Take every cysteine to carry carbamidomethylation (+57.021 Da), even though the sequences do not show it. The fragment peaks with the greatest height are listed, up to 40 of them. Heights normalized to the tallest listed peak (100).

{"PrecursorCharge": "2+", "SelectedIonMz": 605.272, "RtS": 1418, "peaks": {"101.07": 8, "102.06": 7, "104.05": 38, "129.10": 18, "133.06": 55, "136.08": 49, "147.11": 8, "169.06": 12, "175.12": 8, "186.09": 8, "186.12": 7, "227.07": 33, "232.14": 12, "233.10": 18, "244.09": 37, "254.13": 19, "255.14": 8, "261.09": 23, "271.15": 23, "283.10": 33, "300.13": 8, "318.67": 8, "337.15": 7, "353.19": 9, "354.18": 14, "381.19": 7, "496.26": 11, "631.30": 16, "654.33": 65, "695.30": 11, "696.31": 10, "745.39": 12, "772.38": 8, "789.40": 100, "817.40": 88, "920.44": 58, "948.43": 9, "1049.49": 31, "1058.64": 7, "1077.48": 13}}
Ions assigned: 101.07 Q immonium | 102.06 E immonium | 104.05 M immonium | 133.06 y(1) | 136.08 Y immonium | 233.10 int(ME-28) | 244.09 y(2)-18 | 254.13 b(2)-17 | 261.09 int(ME) | 271.15 b(2) | 318.67 b(6)-18^2 | 496.26 b(4) | 654.33 b(6) | 789.40 a(7) | 817.40 b(7) | 920.44 a(8) | 948.43 b(8) | 1049.49 a(9) | 1077.48 b(9)
Candidate: RNPQTGYMEN - confident
Modified residues: none
Share of listed intensity explained: 72%
Cleavages seen: 6 of 9
Neutral mass: 1208.529 Da
Order not fixed by the main ion series: R1-N2, P3-Q4, T5-G6

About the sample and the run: Comparative genomics of bovine digital dermatitis treponemes, human treponemes and a bovine gastrointestinal treponeme, supported by shotgun proteomics of the sequenced strains grown in routine culture. Proteomes were used to confirm expression of genes unique to bovine strains, such as the phosphate utilisation cluster and the mannuronic acid sugar pathway. Protease used: trypsin. Acquired on Q Exactive.